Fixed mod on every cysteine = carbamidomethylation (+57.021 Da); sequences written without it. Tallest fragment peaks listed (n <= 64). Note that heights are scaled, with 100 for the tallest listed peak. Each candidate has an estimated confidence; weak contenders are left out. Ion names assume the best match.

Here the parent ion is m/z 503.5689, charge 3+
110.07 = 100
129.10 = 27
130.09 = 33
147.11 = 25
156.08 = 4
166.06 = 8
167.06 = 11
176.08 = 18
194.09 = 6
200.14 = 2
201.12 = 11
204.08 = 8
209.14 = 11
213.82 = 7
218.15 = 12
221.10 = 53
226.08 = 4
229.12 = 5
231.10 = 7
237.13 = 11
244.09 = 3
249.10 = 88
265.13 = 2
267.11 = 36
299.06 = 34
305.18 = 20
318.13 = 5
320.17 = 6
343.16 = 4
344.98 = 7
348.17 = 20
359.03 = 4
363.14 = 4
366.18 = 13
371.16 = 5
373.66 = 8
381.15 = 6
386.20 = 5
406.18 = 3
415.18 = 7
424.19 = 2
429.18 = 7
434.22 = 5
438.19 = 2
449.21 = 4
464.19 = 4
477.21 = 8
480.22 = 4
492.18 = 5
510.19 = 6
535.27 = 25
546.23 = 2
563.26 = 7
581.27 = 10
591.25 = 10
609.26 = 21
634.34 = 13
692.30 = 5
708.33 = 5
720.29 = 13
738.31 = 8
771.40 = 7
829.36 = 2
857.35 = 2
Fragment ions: 110.07 = imm. H | 129.10 = y1-H2O | 130.09 = y1-NH3 | 147.11 = y1 | 200.14 = y2-H2O | 201.12 = y2-NH3 | 209.14 = internal-HV-CO | 218.15 = y2 | 226.08 = internal-EN-H2O | 229.12 = internal-VE | 231.10 = internal-TE | 237.13 = internal-HV | 244.09 = internal-EN | 249.10 = b2-H2O | 267.11 = b2 | 305.18 = y3 | 318.13 = internal-TES | 343.16 = internal-VEN | 348.17 = b3-H2O | 363.14 = internal-NEH-H2O | 366.18 = b3 | 381.15 = internal-NEH | 386.20 = y7 2+ | 429.18 = b7-H2O 2+ | 434.22 = y4 | 438.19 = b7 2+ | 477.21 = b4-H2O | 480.22 = internal-HVEN | 510.19 = internal-ENEH | 535.27 = y5 | 563.26 = y10-H2O 2+ | 581.27 = a5 | 591.25 = b5-H2O | 609.26 = b5 | 634.34 = y6 | 720.29 = b6-H2O | 738.31 = b6 | 771.40 = y7 | 857.35 = b7-H2O
First choice: EHVENEHVTESAK
Est. probability: 99%
Other possibilities: none close
Formula: C62H97N19O25
Monoisotopic mass: 1507.6903 Da
Error: -3.6 ppm
Intensity explained: 73%
Cleavages seen: 10 of 12
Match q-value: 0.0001
Order not fixed by the main ion series: E1-H2, E4-N5

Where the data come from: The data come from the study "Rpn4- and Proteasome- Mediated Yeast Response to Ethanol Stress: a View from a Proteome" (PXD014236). This one is from Saccharomyces cerevisiae. Digestion: trypsin. The mass spectrometer used for acquisition was Q Exactive HF.